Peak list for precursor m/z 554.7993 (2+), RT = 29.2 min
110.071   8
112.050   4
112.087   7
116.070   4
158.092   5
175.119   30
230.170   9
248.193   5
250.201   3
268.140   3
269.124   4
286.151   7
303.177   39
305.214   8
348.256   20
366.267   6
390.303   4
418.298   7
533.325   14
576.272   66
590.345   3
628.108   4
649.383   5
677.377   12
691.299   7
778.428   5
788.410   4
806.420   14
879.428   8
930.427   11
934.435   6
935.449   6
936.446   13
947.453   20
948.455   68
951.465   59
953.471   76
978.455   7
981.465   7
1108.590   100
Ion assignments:
- 112.087: R-NH3 immonium
- 158.092: y1-NH3
- 175.119: y1
- 286.151: y2-NH3
- 303.177: y2
- 305.214: cleaved tag
- 390.303: a1
- 418.298: b1
- 533.325: b2
- 576.272: y5
- 590.345: b3
- 649.383: a4
- 677.377: b4
- 691.299: y6
- 778.428: a5
- 788.410: b5-H2O
- 806.420: b5
- 1108.590: precursor
Matches: {"(+304.21)-IDGSEQR": "99%"}
Molecular formula: C39[13C]7H78N12[15N]2O17 | Calculated monoisotopic mass: 1107.5845 Da | Bond coverage: 6 of 6 | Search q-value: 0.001 | Source protein: Ig kappa chain C region, A allele (P01836) | Location: 42-48 | Taxon: Rattus norvegicus | Observed mass: 1107.584 Da | Order taken from the database: none

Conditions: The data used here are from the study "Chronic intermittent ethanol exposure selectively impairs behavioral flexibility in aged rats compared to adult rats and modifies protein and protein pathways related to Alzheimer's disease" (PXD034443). The sample was taken from Rattus norvegicus. Sample details: material: hippocampus; time: aged (70 weeks old at start); extract: phosphopeptide enrichment; tmt mix: ethanol gavage and water gavage rats; fraction: 5. Digestion enzyme: trypsin. Instrument used: Q Exactive HF.